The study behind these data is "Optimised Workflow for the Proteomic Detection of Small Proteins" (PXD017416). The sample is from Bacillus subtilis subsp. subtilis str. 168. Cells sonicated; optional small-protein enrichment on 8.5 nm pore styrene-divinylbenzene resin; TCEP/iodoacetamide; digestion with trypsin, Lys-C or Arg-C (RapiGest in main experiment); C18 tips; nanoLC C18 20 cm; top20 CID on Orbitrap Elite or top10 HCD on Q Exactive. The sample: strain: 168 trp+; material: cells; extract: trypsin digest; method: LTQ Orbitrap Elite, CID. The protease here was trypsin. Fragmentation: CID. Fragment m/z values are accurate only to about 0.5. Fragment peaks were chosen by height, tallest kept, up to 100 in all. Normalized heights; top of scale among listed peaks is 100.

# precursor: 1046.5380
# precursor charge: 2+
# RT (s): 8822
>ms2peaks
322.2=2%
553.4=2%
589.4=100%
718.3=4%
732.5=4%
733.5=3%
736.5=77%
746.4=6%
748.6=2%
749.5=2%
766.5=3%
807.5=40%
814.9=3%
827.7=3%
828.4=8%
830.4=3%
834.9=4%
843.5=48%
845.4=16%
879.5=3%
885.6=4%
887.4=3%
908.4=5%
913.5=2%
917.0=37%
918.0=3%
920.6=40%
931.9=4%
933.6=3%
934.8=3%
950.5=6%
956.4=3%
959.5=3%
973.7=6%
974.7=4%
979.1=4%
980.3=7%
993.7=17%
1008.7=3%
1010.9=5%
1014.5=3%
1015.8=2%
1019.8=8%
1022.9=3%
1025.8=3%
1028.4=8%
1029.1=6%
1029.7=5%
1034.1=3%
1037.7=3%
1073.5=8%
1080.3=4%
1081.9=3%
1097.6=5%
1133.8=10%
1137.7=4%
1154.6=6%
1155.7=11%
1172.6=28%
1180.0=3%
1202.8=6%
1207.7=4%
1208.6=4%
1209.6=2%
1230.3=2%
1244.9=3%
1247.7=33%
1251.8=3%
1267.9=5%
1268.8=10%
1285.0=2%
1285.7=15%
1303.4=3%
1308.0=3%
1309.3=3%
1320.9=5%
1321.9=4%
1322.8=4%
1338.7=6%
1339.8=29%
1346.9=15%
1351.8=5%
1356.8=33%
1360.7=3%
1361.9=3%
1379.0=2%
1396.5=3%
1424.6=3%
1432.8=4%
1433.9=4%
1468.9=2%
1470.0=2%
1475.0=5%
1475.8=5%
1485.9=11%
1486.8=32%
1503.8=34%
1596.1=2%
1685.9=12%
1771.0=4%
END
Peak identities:
322.2	y2
589.4	y5
736.5	y6
807.5	y7
920.6	y8
1019.8	y9
1133.8	y10
1247.7	y11
1346.9	y12
1475.0	y13
1685.9	y15
843.5	y15(2+)
917.0	y16(2+)
746.4	b6
845.4	b7
959.5	b8
1073.5	b9
1172.6	b10
1285.7	b11
1356.8	b12
1503.8	b13
1771.0	b16
828.4	b7-NH3
1154.6	b10-H2O
1155.7	b10-NH3
1268.8	b11-NH3
1338.7	b12-H2O
1339.8	b12-NH3
1486.8	b13-NH3
718.3	a6
Candidate: [+57.0215]-SDFPNQVNNVLAFPGIFR
Estimated confidence: 80%